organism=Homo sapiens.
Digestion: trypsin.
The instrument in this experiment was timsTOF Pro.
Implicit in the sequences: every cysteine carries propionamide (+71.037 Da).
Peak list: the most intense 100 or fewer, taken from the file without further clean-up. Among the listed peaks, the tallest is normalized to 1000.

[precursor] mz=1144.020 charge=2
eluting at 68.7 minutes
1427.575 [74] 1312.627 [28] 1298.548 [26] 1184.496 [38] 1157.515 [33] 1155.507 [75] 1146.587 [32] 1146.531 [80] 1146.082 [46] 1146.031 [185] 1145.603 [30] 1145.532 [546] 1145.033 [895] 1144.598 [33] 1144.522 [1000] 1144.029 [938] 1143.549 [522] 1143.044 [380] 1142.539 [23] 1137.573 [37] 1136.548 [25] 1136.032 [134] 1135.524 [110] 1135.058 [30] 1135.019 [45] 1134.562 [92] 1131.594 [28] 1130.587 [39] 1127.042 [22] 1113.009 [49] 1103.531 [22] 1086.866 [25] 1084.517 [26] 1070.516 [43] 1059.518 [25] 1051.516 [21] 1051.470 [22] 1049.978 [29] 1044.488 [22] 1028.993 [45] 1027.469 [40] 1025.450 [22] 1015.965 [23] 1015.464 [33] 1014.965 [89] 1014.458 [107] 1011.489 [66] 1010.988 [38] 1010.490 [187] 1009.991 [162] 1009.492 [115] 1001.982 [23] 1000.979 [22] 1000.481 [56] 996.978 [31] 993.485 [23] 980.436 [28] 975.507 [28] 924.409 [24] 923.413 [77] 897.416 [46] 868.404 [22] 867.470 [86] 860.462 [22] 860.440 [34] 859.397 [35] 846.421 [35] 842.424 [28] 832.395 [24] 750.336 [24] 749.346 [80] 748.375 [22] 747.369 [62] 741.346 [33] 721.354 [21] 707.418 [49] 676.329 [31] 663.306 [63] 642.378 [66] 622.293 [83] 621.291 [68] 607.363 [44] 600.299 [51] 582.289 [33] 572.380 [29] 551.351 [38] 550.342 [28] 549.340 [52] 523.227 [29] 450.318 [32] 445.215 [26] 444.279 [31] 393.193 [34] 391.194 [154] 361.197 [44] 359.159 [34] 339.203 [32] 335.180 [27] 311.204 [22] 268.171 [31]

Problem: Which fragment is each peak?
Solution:
361.197  y2 +WR
663.306  y4 +CQ
923.413  y6 +PY
980.436  y7 +G
1184.496  y9 +M[Oxidation]G
1298.548  y10 +N
1427.575  y11 +E
1014.458  y17++
1049.978  y18++ +A
600.299  b7
747.369  b8 +F
860.462  b9 +L
582.289  b7-H2O
842.424  b9-H2O
1135.019  precursor-H2O++
1135.524  precursor-NH3++
748.375  b8 M+1
924.409  y6 M+1
1014.965  y17++ M+1
1015.464  y17++ M+2
1015.965  y17++ M+3
1136.032  precursor-NH3++ M+1

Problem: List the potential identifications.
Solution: TSAPSGVFLENM[Oxidation]GGPYCQWR
Confidence in the match: 0.99
Probable second peptide in the scan: TGEAYVQFEEPEM[Oxidation]ANQALLK (2+, m/z 1142.56): y5 572.380, b6 621.291, b7 749.346, y10 1130.587